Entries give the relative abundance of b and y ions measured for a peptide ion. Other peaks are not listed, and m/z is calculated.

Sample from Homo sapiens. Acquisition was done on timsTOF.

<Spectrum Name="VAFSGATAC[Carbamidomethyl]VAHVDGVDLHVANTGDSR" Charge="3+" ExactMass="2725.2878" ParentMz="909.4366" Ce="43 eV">
<mass_to_charge>405.213 434.199 533.272 535.273 592.786 634.320 642.321 649.290 670.831 705.357 720.327 722.338 728.345 771.872 777.879 819.396 881.927 931.461 956.454 1003.991 1011.477 1035.493 1046.995 1069.538 1097.519 1133.037 1161.548 1172.552 1184.565 1205.064 1455.682</mass_to_charge>
<RelativeIntensity>0.93 0.72 0.66 0.35 0.47 0.72 0.43 0.70 0.71 0.08 0.42 0.42 0.28 0.34 0.72 0.51 0.89 0.58 0.58 0.72 0.89 0.28 0.67 0.65 1.00 0.13 0.31 0.28 0.41 0.95 0.39</RelativeIntensity>
<ann>"b4" "y4" "b6" "y10²⁺" "y11²⁺" "b7" "y12²⁺" "y6" "y13²⁺" "b8" "y7" "b15²⁺" "y14²⁺" "b16²⁺" "y15²⁺" "y8" "y17²⁺" "y18²⁺" "y9" "b20²⁺" "y19²⁺" "b11" "y20²⁺" "y10" "y21²⁺" "y22²⁺" "y23²⁺" "b12" "y11" "y24²⁺" "y14"</ann>
</Spectrum>

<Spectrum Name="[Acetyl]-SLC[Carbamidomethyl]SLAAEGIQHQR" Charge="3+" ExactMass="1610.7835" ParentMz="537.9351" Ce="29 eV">
<mass_to_charge>440.236 568.295 605.320 681.379 685.336 931.419 938.480</mass_to_charge>
<RelativeIntensity>0.55 0.59 0.70 0.25 0.64 0.20 1.00</RelativeIntensity>
<ann>"y3" "y4" "y11²⁺" "y5" "y12²⁺" "b9" "y8"</ann>
</Spectrum>

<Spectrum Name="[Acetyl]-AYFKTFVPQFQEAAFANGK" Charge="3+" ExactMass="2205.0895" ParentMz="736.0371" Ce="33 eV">
<mass_to_charge>204.134 653.329 700.356 807.400 909.448 965.497 1047.028</mass_to_charge>
<RelativeIntensity>0.54 0.32 1.00 0.51 0.64 0.57 0.40</RelativeIntensity>
<ann>"y2" "b5" "b11²⁺" "y8" "b15²⁺" "y17²⁺" "y18²⁺"</ann>
</Spectrum>

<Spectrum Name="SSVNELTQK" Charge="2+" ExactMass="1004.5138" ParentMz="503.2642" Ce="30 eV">
<mass_to_charge>275.171 376.219 388.183 489.303 618.346 732.389 831.457 859.416 918.489</mass_to_charge>
<RelativeIntensity>0.25 0.26 0.18 0.20 0.29 1.00 0.05 0.10 0.24</RelativeIntensity>
<ann>"y2" "y3" "b4" "y4" "y5" "y6" "y7" "b8" "y8"</ann>
</Spectrum>

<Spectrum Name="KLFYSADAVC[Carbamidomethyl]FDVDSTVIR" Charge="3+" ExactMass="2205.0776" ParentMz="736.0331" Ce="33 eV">
<mass_to_charge>575.351 606.290 639.350 690.378 825.414 896.451 904.473 995.520</mass_to_charge>
<RelativeIntensity>0.84 0.59 0.54 0.52 0.47 1.00 0.47 0.77</RelativeIntensity>
<ann>"y5" "y10²⁺" "b5" "y6" "b7" "b8" "y8" "b9"</ann>
</Spectrum>

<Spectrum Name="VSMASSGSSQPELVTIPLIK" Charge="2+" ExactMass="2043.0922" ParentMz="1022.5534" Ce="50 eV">
<mass_to_charge>389.185 470.334 476.217 620.271 684.465 783.534 896.618 922.393 1025.661 1122.713 1568.889</mass_to_charge>
<RelativeIntensity>0.60 1.00 0.14 0.34 0.77 0.34 0.42 0.71 0.29 0.16 0.14</RelativeIntensity>
<ann>"b4" "y4" "b5" "b7" "y6" "y7" "y8" "b10" "y9" "y10" "y15"</ann>
</Spectrum>